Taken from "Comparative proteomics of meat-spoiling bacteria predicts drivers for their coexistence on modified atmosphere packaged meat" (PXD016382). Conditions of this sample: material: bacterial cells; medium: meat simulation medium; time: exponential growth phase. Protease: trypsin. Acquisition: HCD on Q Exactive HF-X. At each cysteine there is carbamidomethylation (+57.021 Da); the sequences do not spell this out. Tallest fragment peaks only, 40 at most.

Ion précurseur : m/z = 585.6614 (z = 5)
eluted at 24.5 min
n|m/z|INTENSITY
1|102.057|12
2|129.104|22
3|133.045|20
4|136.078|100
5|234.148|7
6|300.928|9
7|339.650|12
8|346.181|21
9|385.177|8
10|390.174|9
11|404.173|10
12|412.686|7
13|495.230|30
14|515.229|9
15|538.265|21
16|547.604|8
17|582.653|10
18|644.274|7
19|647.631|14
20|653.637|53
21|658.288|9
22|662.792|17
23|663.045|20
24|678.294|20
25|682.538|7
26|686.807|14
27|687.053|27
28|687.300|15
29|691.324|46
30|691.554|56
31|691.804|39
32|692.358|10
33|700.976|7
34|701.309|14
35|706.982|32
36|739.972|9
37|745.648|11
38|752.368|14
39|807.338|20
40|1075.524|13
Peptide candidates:
#1 YNREDECGTCHGNGAKPGTEPVTCSK, 60%
Ions assigned: 234.148: y2 | 495.230: y4 | 346.181: y6²⁺ | 1075.524: y10 | 538.265: y10²⁺ | 678.294: b5 | 339.650: b5²⁺ | 807.338: b6 | 404.173: b6²⁺ | 129.104: y1-H2O | 385.177: int PGTE | 515.229: int NRED | 102.057: imm E | 133.045: imm C(cam) | 136.078: imm Y